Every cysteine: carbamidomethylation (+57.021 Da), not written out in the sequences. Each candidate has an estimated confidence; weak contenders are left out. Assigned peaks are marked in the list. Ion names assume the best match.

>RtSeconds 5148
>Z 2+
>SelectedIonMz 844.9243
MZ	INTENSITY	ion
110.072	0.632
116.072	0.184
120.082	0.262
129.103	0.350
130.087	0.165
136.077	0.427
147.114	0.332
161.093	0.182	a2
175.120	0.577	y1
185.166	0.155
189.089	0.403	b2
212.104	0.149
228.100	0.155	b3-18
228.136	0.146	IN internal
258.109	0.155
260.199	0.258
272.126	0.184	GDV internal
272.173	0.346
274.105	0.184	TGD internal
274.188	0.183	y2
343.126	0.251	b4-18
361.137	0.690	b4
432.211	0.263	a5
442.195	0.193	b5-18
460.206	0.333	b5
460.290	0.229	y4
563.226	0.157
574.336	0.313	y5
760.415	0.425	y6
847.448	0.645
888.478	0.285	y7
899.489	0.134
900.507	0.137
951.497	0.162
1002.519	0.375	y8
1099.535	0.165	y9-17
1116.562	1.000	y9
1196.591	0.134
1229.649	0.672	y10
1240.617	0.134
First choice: STGDVINNQWNSVVR (99%)
Modifications: none
Monoisotopic mass: 1687.8278 Da
Error: +3.7 ppm
Cleavages seen: 11 of 14
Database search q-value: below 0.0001
Species: Candida albicans
Residues the ladder does not order: S1-T2, G3-D4, S12-V13

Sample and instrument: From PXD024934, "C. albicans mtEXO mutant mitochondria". The material is from Candida albicans. Conditions of this sample: material: isolated mitochondria; extract: FASP trypsin digest. Enzyme used for proteolysis: trypsin. Spectra from LTQ Orbitrap Elite, fragmentation method HCD.